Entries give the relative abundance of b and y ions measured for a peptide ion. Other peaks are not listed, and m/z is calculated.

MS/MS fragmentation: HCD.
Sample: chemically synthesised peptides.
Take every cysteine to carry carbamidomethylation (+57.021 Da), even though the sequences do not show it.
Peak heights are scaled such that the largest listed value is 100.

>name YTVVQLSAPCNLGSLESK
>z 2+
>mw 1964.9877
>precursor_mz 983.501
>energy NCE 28
m/z (Th),RelativeIntensity,label
234.145,7.0,y2
265.118,6.0,b2
363.187,5.0,y3
364.187,15.0,b3
463.255,12.0,b4
476.271,4.0,y4
504.245,7.0,y9^2
552.771,4.0,y10^2
563.304,5.0,y5
591.314,10.0,b5
620.325,14.0,y6
704.398,10.0,b6
733.409,5.0,y7
752.377,3.0,y14^2
791.430,4.0,b7
847.452,4.0,y8
862.467,5.0,b8
1007.483,3.0,y9
1104.535,100.0,y10
1175.573,28.0,y11
1262.604,53.0,y12
1375.689,22.0,y13
1503.747,9.0,y14
1602.816,2.0,y15

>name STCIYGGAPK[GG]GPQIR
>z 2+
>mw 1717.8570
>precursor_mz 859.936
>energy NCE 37
m/z (Th),RelativeIntensity,label
175.119,15.0,y1
189.087,6.0,b2
288.203,3.0,y2
349.118,25.0,b3
455.267,16.0,y7^2
462.202,4.0,b4
513.314,9.0,y4
570.336,22.0,y5
812.474,6.0,y6
909.526,79.0,y7
980.564,15.0,y8
1037.585,34.0,y9
1094.607,96.0,y10
1257.670,100.0,y11
1370.754,14.0,y12

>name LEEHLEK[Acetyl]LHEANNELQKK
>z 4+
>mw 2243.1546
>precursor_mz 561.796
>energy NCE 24
m/z (Th),RelativeIntensity,label
147.113,6.0,y1
243.134,45.0,b2
258.679,12.0,y4^2
275.208,4.0,y2
372.177,11.0,b3
403.266,19.0,y3
404.211,4.0,y10^3
461.237,6.0,b7^2
498.607,11.0,y12^3
509.235,4.0,b4
516.350,48.0,y4
533.930,12.0,b13^3
537.283,13.0,y9^2
541.621,3.0,y13^3
576.944,18.0,b14^3
579.316,21.0,y14^3
586.309,5.0,b9^2
605.812,23.0,y10^2
622.320,5.0,b5
625.002,74.0,y15^3
645.393,5.0,y5
650.830,4.0,b10^2
662.354,46.0,y11^2
668.017,100.0,y16^3
686.349,4.0,b11^2
711.031,56.0,y17^3
743.370,42.0,b12^2
800.392,71.0,b13^2
864.913,40.0,b14^2
868.471,4.0,y14^2
921.468,11.0,b7
985.484,4.0,b16^2

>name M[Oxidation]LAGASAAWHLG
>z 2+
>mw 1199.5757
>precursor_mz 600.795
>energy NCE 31
m/z (Th),RelativeIntensity,label
189.123,5.0,y2
261.127,100.0,b2
326.182,43.0,y3
332.164,56.0,b3
512.262,21.0,y4
583.299,13.0,y5
654.336,12.0,y6
741.368,26.0,y7
812.405,17.0,y8
869.426,66.0,y9
940.464,69.0,y10
1053.548,10.0,y11